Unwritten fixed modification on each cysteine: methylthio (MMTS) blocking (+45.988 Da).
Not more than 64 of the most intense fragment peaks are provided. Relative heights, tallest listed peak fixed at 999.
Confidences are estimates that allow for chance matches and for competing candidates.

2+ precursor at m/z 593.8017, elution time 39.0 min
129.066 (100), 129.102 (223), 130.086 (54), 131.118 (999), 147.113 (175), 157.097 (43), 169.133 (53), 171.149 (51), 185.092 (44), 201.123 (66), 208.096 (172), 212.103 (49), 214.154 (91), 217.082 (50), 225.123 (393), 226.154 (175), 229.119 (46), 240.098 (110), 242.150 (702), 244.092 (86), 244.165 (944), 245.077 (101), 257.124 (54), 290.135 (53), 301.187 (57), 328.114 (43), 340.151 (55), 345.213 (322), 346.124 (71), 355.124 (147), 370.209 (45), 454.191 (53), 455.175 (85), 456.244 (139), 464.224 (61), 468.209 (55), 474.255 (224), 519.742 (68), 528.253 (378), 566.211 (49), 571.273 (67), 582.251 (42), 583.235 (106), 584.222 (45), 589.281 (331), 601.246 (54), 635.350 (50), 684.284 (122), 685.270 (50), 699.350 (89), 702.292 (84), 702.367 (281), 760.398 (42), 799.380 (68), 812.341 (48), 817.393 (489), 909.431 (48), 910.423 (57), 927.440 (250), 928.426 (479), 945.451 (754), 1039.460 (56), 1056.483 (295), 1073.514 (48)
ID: LQQDLDETPK
Probability correct: 99%
Other contenders: -
Modified residues: none; Calculated mass: 1185.5877 Da; Bond coverage: 9 of 9; Residues the ladder does not order: none
Annotation: 147.113 -> y(1), 244.165 -> y(2), 345.213 -> y(3), 474.255 -> y(4), 589.281 -> y(5), 702.367 -> y(6), 817.393 -> y(7), 945.451 -> y(8), 1073.514 -> y(9), 242.150 -> b(2), 370.209 -> b(3), 129.102 -> y(1)-H2O, 130.086 -> y(1)-NH3, 226.154 -> y(2)-H2O, 456.244 -> y(4)-H2O, 571.273 -> y(5)-H2O, 799.380 -> y(7)-H2O, 927.440 -> y(8)-H2O, 928.426 -> y(8)-NH3, 464.224 -> y(8)-H2O^2, 1056.483 -> y(9)-NH3, 528.253 -> y(9)-H2O^2, 225.123 -> b(2)-NH3, 468.209 -> b(4)-NH3, 214.154 -> a(2), 201.123 -> internal-DL-CO, 217.082 -> internal-DE-CO, 229.119 -> internal-DL, 244.092 -> internal-QD, 245.077 -> internal-DE, 257.124 -> internal-QQ, 328.114 -> internal-DET-H2O, 346.124 -> internal-DET

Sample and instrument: The specimen is from Marchantia polymorpha. Cleaved with trypsin. The fragmentation method was HCD, and the measurements were made on Orbitrap Exploris 480.